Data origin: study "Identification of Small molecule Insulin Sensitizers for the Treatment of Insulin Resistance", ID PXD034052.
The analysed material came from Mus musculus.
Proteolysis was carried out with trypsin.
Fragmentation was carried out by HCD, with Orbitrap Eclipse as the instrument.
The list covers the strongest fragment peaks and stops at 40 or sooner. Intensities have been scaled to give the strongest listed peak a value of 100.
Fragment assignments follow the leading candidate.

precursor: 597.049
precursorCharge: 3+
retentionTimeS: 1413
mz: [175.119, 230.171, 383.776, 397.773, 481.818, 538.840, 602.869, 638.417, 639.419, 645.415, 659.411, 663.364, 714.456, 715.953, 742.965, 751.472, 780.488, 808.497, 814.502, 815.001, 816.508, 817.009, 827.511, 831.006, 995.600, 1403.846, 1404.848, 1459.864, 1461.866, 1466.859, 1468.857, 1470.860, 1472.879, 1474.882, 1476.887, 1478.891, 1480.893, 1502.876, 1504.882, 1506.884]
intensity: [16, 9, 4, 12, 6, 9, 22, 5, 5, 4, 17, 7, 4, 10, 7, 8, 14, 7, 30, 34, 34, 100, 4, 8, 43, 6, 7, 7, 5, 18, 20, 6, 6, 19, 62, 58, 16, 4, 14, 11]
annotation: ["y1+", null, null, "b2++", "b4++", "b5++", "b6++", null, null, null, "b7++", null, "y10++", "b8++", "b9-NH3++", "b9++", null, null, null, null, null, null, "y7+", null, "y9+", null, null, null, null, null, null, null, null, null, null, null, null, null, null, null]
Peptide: (tmtpro)-GK(tmtpro)PANQLLALR - 99%
Chemical formula: C68[13C]14H143N19[15N]4O20
Share of listed intensity explained: 23%
Cleavages seen: 9 of 10
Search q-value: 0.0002
From protein: Phospholipase A-2-activating protein (Plaa, P27612)
Organism: Mus musculus
Observed mass: 1788.125 Da
Order taken from the database: P3-A4